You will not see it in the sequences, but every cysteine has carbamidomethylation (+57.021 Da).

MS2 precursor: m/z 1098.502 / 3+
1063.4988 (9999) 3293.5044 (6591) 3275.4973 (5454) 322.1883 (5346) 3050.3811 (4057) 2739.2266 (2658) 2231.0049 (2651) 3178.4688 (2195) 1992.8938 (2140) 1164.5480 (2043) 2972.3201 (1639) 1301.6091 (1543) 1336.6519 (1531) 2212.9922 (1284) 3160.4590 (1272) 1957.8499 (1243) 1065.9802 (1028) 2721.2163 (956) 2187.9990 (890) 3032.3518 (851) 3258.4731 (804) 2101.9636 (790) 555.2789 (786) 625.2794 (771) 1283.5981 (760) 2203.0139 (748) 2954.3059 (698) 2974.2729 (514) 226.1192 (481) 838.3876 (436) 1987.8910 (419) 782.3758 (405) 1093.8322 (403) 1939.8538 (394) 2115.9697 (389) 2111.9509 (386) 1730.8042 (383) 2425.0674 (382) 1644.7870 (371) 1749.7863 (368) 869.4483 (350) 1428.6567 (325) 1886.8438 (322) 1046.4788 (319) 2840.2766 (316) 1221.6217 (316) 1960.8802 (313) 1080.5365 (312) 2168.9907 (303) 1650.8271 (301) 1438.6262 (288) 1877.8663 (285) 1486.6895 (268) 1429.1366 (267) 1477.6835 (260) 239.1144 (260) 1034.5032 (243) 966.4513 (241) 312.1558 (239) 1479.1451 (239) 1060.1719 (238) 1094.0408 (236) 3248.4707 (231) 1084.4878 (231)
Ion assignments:
322.1883,y2 +FR
625.2794,y5 +GMD
838.3876,y7 +NV
966.4513,y8 +Q
1063.4988,y9 +P
1164.5480,y10 +T
1301.6091,y11 +H
1957.8499,y17
2425.0674,y22
2739.2266,y25 +GTR
3050.3811,y28 +PVD
3178.4688,y29 +K
555.2789,b5
869.4483,b8 +GTR
1221.6217,b12
1336.6519,b13 +D
1730.8042,b17
1877.8663,b18 +F
1992.8938,b19 +D
2231.0049,b21 +HT
1429.1366,b27++
2972.3201,b28 +D
1046.4788,y9-NH3
1283.5981,y11-H2O
1939.8538,y17-H2O
2721.2163,y25-H2O
3032.3518,y28-H2O
3160.4590,y29-H2O
226.1192,b2-H2O
2111.9509,b20-H2O
2212.9922,b21-H2O
2840.2766,b27-NH3
2954.3059,b28-H2O
2203.0139,a21
3293.5044,parent
239.1144,internal HT
312.1558,internal PVD
Peptide call: DKPVDGTRPSPADSSGYFDHTPQNVGMDFR
Chance of being right: 0.99
Mods: none | Elemental formula: C141H209N41O49S | Backbone bonds with an ion: 16 of 29 | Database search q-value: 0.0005 | From protein: Glutamine synthetase 2 (glnA2, A0ABY3Z964) | Residues: 138-167 | Neutral mass: 3292.484 Da | Residues whose order the peaks leave open: P3-D5, G6-R8, P9-A12, S14-Y17, N24-V25, G26-M27, F29-R30

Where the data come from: Taxonomy: Streptomyces rimosus subsp. rimosus. Recorded for this sample: material: cells. The enzyme used for digestion was trypsin. Instrument for these spectra: Q Exactive HF. Multiply charged fragments may be listed at their singly charged m/z, since the data were charge-deconvoluted.